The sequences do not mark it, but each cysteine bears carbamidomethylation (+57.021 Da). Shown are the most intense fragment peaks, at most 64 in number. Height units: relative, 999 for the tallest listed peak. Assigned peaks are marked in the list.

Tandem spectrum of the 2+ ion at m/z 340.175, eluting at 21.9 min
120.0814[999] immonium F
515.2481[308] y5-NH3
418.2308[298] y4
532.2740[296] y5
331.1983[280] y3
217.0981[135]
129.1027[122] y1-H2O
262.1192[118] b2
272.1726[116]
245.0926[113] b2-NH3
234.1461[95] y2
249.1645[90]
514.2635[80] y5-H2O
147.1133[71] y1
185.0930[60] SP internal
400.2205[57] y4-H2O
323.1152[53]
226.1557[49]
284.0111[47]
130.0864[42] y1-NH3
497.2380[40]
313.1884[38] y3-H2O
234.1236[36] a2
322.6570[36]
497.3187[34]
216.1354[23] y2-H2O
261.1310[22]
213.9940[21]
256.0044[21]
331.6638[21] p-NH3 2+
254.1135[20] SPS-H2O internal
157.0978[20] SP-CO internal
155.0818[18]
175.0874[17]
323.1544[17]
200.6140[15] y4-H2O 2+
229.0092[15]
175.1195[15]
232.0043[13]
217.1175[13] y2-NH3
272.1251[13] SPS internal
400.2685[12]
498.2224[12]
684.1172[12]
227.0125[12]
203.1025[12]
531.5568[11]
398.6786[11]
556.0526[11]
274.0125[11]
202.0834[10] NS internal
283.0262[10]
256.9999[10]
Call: FNSPSK
Confidence: 99%
Lower-ranked matches: none in contention
Modifications: none; Chemical formula: C30H46N8O10; Monoisotopic mass: 678.3337 Da; Matched intensity: 78%; Source protein: Protein Mdm4 (MDM4, O15151); Location: 312-317; Precursor neutral mass: 678.335 Da

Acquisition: Origin (species): Homo sapiens. Proteolysis was carried out with trypsin. Fragmentation was done with HCD.